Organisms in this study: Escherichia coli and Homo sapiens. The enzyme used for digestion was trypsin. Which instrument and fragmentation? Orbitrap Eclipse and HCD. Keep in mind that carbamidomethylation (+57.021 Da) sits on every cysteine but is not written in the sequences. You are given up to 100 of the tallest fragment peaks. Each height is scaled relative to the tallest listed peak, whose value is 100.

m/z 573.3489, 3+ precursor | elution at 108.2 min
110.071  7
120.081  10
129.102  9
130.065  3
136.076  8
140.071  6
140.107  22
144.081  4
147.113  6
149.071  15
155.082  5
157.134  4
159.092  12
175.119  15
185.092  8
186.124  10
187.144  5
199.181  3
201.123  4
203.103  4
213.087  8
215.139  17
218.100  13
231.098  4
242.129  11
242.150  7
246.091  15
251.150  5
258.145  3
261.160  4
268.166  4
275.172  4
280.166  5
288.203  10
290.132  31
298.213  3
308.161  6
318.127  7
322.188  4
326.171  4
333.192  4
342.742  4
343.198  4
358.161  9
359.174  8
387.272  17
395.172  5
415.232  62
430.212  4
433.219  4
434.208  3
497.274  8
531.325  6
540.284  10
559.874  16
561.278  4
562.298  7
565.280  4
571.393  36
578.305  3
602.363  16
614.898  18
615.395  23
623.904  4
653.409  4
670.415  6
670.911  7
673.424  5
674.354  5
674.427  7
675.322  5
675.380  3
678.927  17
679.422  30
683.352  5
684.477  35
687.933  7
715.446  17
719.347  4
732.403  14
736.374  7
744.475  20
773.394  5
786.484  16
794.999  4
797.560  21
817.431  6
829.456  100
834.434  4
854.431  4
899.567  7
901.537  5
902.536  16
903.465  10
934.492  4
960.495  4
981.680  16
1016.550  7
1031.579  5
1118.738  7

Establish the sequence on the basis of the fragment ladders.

The precursor's neutral mass is 1717.025 Da, given m/z 573.3489 and charge 3+.

y ions read from the C-terminal end; the starting point is water plus a proton (19.018):
y1 175.119: +156.101 = R
y2 288.203: +113.084 = L/I
y3 387.272: +99.069 = V
y ion 571.393: +184.121 = tentatively A + L/I, order unknown
y ion 684.477: +113.084 = L/I
y ion 797.560: +113.083 = L/I
y ion 981.680: +184.120 = tentatively A + L/I, order unknown
y ion 1118.738: +137.058 = H
What remains between the final y ion and the whole peptide (MH+)? 599.29 = a gap, left open

Combined: [599.29]H[184.120]LL[184.121]VLR. These steps give only the mass of each gap. L = Leu or Ile.

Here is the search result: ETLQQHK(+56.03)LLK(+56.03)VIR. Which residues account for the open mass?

ETLQQ accounts for the 599.29 gap (calc. 599.291).
K(+56.03) accounts for the 184.120 gap (calc. 184.121).
K(+56.03) accounts for the 184.121 gap (calc. 184.121).
Whole peptide: calculated 1717.025 Da, measured 1717.025.

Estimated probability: 0.90
Ions assigned: 571.393 [y4]; 684.477 [y5]; 679.422 [y10-NH3^2]; 615.395 [y9-NH3^2]; 797.560 [y6]; 744.475 [y11^2]; 387.272 [y3]; 786.484 [y12-NH3^2]; 981.680 [y7]; 559.874 [y8^2]; 175.119 [y1]; 288.203 [y2]; 903.465 [b7-H2O]; 213.087 [b2-H2O]; 110.071 [imm(H)]; 1016.550 [b8-H2O]; 1118.738 [y8]; 687.933 [y10^2]; 203.103 [a2]; 719.347 [b6-H2O]; 326.171 [b3-H2O]; 623.904 [y9^2]; 794.999 [y12^2]; 231.098 [b2]; 342.742 [y5^2]; 343.198 [int. TLQ]; 578.305 [int. QQHK(+56.03)]